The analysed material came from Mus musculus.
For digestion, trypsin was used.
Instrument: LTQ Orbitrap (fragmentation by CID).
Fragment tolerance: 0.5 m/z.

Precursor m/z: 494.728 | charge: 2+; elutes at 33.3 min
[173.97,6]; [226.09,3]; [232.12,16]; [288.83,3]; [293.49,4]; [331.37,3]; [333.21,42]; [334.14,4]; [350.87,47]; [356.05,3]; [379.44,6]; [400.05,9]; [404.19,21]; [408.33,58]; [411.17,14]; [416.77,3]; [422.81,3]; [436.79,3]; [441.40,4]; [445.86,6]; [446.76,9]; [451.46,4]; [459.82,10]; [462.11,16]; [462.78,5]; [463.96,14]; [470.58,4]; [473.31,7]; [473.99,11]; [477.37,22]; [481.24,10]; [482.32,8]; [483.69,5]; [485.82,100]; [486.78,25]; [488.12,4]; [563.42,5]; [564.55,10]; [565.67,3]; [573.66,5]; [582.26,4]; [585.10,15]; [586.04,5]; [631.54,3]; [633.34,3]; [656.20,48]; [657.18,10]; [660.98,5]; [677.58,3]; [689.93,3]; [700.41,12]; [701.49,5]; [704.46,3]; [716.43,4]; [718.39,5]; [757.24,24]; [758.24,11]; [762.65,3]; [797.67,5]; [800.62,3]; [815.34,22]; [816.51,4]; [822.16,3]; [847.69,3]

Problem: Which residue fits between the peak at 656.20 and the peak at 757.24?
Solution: The difference is 101.04, which corresponds to threonine (T), residue mass 101.05.

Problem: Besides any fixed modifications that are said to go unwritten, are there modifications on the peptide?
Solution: Yes. Present: acetylation on the N-terminus.

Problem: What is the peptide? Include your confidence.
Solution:
* (+42.01)-MDPQAATGR (0.90)

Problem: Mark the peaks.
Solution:
173.97  b1
232.12  y2
333.21  y3
350.87  y7(2+)
404.19  y4
408.33  y8(2+)
485.82  prec-18(2+)
585.10  b5
586.04  b5 M+1
656.20  b6
657.18  b6 M+1
700.41  y7
701.49  y7 M+1
757.24  b7
758.24  b7 M+1
815.34  y8
816.51  y8 M+1

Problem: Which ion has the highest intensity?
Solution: The ion prec-18(2+) accounts for m/z 485.82: the whole peptide after loss of water.

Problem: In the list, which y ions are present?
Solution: y2, y3, y4, y7 and y8.

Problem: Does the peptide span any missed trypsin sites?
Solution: Missed sites: 0.

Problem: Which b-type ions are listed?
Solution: b1, b5, b6 and b7.